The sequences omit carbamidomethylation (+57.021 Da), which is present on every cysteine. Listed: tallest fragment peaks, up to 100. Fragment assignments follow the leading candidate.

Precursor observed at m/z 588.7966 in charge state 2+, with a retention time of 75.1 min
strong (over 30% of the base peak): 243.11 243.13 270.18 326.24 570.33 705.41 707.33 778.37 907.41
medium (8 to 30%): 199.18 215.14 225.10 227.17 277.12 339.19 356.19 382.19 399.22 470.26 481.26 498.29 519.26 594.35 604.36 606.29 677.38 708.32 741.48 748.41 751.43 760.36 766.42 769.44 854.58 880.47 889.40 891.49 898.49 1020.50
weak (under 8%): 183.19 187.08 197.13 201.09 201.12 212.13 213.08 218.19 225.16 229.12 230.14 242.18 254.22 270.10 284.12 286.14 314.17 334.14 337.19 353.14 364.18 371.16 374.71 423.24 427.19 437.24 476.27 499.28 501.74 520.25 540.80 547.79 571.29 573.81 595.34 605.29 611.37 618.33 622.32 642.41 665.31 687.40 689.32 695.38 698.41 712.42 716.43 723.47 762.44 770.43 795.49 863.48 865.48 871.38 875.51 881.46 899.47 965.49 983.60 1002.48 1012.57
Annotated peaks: y2-H2O 225.10, a2 242.18, y2 243.11, b2 270.18, int(LEA) 314.17, y3 356.19, int(SYL) 364.18, b3 399.22, b4 470.26, y9-H2O^2 501.74, y4 519.26, y5 606.29, y6 707.33, y7-H2O 760.36, y7 778.37, y8-H2O 889.40, y8 907.41, y9-H2O 1002.48, y9 1020.50
Peptide: (+43.01)-LLEATSYLSH (prob. 99%)
Modified residues: carbamylation on the N-terminus; Molecular formula: C52H81N13O18; Theoretical neutral mass: 1175.5823 Da; Precursor error: -3.1 ppm; Intensity explained: 36%; Bonds covered: 8 of 9; Protein match: Lysine-specific histone demethylase 1A (KDM1A, O60341); Residues: 385-394; Protein's organism: Homo sapiens

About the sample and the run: The sample was sourced from Homo sapiens. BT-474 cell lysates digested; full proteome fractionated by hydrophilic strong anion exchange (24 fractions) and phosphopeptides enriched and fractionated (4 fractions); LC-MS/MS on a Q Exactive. Experimental condition: strain: BT-474; material: cultured breast cancer cells; extract: full proteome, hydrophilic strong anion exchange fractionation; fraction: 18. Peptide fragmentation: HCD.